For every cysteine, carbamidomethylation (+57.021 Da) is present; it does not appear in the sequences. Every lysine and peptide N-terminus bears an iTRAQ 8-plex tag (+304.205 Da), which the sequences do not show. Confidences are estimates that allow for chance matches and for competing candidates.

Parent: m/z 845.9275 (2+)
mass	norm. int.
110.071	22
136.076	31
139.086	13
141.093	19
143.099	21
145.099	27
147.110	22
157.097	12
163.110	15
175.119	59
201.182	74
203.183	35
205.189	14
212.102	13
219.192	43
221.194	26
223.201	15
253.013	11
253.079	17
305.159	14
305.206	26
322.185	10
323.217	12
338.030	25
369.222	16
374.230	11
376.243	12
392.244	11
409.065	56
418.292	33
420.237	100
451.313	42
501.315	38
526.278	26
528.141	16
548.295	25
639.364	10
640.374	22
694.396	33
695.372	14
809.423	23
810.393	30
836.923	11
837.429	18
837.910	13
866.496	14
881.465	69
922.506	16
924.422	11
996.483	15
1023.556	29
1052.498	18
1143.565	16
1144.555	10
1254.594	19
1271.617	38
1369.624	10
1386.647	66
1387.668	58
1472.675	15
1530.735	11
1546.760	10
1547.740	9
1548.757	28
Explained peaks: {"420.237": "b1", "881.465": "y7", "175.119": "y1", "1271.617": "y10", "810.393": "b4", "526.278": "y4", "548.295": "b2", "1254.594": "y10-NH3", "1052.498": "b6", "837.429": "p-NH3^2", "1143.565": "y9", "996.483": "y8", "305.159": "y2-NH3", "695.372": "b3", "836.923": "p-H2O^2", "924.422": "b5", "392.244": "a1", "322.185": "y2", "639.364": "y5"}
Potential peptides:
- DQFDNQIGFFR	99%
PTMs: only the fixed ones | Molecular formula: C70[13C]7H111N20[15N]O22 | Mass error: -0.8 ppm | Intensity explained: 32% | Organism: Penaeus vannamei | Neutral mass: 1689.840 Da | Residues whose order the peaks leave open: G8-F9

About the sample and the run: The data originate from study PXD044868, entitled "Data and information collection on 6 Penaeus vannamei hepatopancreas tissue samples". This sample is of Penaeus vannamei origin. Experimental condition: material: hepatopancreas; treatment: white spot syndrome virus infection; time: 12 h post infection. Digest: trypsin. Mass spectrometer: Q Exactive HF.